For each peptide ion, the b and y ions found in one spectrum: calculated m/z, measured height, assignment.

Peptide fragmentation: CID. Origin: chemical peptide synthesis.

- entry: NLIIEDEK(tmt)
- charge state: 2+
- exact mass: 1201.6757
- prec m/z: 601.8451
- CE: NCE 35
228.134	12 <b2>
341.218	82 <b3>
376.276	26 <y1>
431.740	3 <y5²⁺>
454.302	21 <b4>
488.282	21 <y6²⁺>
505.318	14 <y2>
544.824	8 <y7²⁺>
583.345	18 <b5>
620.345	27 <y3>
698.372	7 <b6>
749.388	50 <y4>
827.415	11 <b7>
862.472	100 <y5>
975.556	21 <y6>
$$$$

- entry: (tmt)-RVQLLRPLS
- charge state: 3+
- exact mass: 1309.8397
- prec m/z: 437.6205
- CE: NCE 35
193.639	22 <b1²⁺>
243.174	11 <b2²⁺>
293.190	17 <y5²⁺>
307.203	22 <b3²⁺>
316.187	22 <y3>
349.732	56 <y6²⁺>
363.745	56 <b4²⁺>
386.271	6 <b1>
420.287	72 <b5²⁺>
472.288	39 <y4>
485.340	28 <b2>
498.337	39 <b6²⁺>
546.864	17 <b7²⁺>
585.372	100 <y5>
603.406	6 <b8²⁺>
698.456	44 <y6>
$$$$

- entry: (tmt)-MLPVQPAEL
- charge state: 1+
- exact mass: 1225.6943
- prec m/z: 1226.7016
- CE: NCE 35
361.211	8 <b1>
429.234	5 <y4>
474.295	36 <b2>
557.293	7 <y5>
571.348	4 <b3>
670.416	29 <b4>
753.414	21 <y7>
798.474	100 <b5>
866.498	17 <y8>
895.527	2 <b6>
966.564	13 <b7>
1095.607	58 <b8>
$$$$

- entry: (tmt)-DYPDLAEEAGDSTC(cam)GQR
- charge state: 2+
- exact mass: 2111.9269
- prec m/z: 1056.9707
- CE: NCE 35
345.197	26 <b1>
360.199	1 <y3>
508.260	25 <b2>
520.230	3 <y4>
605.313	3 <b3>
621.277	3 <y5>
708.309	100 <y6>
720.340	91 <b4>
823.336	4 <y7>
833.424	17 <b5>
880.358	14 <y8>
884.876	6 <y16²⁺>
904.461	18 <b6>
951.395	28 <y9>
1033.504	22 <b7>
1080.438	15 <y10>
1162.547	25 <b8>
1209.480	14 <y11>
1233.584	13 <b9>
1280.517	17 <y12>
1290.605	5 <b10>
1393.601	79 <y13>
1405.632	74 <b11>
1492.664	4 <b12>
1508.628	6 <y14>
1593.712	2 <b13>
1605.681	42 <y15>
1753.742	2 <b14>
1768.744	26 <y16>
1938.823	5 <b16>
$$$$

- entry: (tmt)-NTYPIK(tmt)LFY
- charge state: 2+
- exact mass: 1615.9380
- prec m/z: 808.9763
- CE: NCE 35
344.213	14 <b1>
400.249	1 <y4²⁺>
445.261	20 <b2>
588.363	61 <b6²⁺>
608.324	38 <b3>
644.905	66 <b7²⁺>
705.377	4 <b4>
718.439	100 <b8²⁺>
799.492	18 <y4>
818.461	8 <b5>
912.576	3 <y5>
1009.628	82 <y6>
1172.692	19 <y7>
1175.719	1 <b6>
1273.739	13 <y8>
$$$$

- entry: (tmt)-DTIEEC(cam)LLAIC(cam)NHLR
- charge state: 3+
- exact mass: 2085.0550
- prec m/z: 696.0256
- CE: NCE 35
288.203	7 <y2>
345.197	3 <b1>
350.171	5 <y5²⁺>
406.713	12 <y6²⁺>
425.262	9 <y3>
442.232	16 <y7²⁺>
446.245	4 <b2>
498.774	19 <y8²⁺>
539.305	20 <y4>
555.316	6 <y9²⁺>
559.329	31 <b3>
635.331	7 <y10²⁺>
688.371	9 <b4>
699.336	26 <y5>
764.374	2 <y12²⁺>
812.420	78 <y6>
817.414	24 <b5>
820.916	1 <y13²⁺>
871.440	3 <y14²⁺>
883.457	100 <y7>
899.937	25 <b13²⁺>
956.479	25 <b14²⁺>
977.445	42 <b6>
996.541	40 <y8>
1090.529	44 <b7>
1109.625	6 <y9>
1203.613	9 <b8>
1274.650	10 <b9>
1387.734	3 <b10>
$$$$

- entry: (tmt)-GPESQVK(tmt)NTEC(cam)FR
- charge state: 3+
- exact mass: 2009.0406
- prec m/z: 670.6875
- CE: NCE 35
287.192	12 <b1>
322.187	4 <y2>
384.244	3 <b2>
413.679	5 <y6²⁺>
482.218	32 <y3>
513.287	100 <b3>
592.856	58 <b7²⁺>
600.319	7 <b4>
611.261	17 <y4>
641.842	23 <y8²⁺>
649.877	75 <b8²⁺>
700.401	24 <b9²⁺>
705.872	9 <y9²⁺>
712.308	10 <y5>
728.378	19 <b5>
749.388	78 <y10²⁺>
764.922	96 <b10²⁺>
813.909	5 <y11²⁺>
826.351	12 <y6>
827.446	13 <b6>
844.938	44 <b11²⁺>
862.435	52 <y12²⁺>
918.472	67 <b12²⁺>
1183.609	9 <y7>
1184.704	9 <b7>
1626.811	1 <y11>
$$$$

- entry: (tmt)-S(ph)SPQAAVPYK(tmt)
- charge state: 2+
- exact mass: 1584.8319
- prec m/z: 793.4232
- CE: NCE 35
376.276	11 <y1>
397.169	9 <b1>
484.201	4 <b2>
539.339	1 <y2>
551.827	1 <y8²⁺>
581.253	3 <b3>
636.392	100 <y3>
709.312	3 <b4>
735.460	85 <y4>
780.349	5 <b5>
806.497	8 <y5>
851.386	12 <b6>
877.534	5 <y6>
950.455	56 <b7>
1005.593	2 <y7>
1102.646	19 <y8>
1189.678	12 <y9>
1210.571	4 <b9>
$$$$